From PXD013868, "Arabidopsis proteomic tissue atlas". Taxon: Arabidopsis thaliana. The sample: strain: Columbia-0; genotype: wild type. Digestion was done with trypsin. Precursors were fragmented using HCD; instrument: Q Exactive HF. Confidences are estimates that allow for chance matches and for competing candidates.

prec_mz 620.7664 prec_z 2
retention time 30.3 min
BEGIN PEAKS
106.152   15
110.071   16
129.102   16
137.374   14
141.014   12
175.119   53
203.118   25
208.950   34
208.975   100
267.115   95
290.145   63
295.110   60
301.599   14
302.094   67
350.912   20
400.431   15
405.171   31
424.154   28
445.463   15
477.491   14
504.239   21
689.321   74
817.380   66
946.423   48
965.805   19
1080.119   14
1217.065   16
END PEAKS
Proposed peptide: M(ox)FEQGQVDDR
Reliability: secure
PTMs: oxidation on M1
Formula: C50H77N15O20S
Theoretical neutral mass: 1239.5190 Da
Error: -0.6 ppm
Intensity explained: 56%
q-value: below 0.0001
Residues the ladder does not order: M1-F2, G5-Q6
Fragment matches: 175.119 -> y1+; 267.115 -> a2+; 290.145 -> y2+; 295.110 -> b2+; 405.171 -> y3+; 424.154 -> b3+; 504.239 -> y4+; 689.321 -> y6+; 817.380 -> y7+; 946.423 -> y8+